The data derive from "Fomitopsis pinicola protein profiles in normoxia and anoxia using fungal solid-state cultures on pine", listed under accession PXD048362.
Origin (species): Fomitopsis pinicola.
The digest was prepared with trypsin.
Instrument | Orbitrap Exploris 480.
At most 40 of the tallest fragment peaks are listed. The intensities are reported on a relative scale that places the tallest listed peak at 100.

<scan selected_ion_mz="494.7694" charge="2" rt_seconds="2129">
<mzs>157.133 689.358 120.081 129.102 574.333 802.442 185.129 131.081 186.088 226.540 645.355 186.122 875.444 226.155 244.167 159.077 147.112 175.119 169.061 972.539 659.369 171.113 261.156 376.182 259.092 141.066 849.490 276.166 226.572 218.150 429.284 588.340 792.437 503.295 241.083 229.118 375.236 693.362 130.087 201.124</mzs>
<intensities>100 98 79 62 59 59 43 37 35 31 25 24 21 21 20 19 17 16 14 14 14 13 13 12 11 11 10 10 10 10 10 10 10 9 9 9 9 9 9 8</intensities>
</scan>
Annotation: {"y1": 147.112, "y2": 261.156, "y3": 376.182, "y8": 875.444, "b2": 171.113, "y1-18": 129.102, "y1-17": 130.087, "a3": 244.167}
Top candidate: IGTDIIDNK (prob. 0.90)
Modifications: none | Molecular formula: C42H73N11O16 | Theoretical neutral mass: 987.5237 Da | Error: +0.6 ppm | Bond coverage: 5 of 8 | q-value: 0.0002 | Protein: (2E,6E)-farnesyl diphosphate synthase (FOMPIDRAFT_1015216, S8FWU0) | Residues: 261-269 | Stretches of unproven order: T3-I6
Looks chimeric with: ALIDAQVTR, charge 2, m/z 493.79; its peaks: y1 175.119, b2 185.129, y2 276.166, y3 375.236, y4 503.295, y5 574.333, y6 689.358, y7 802.442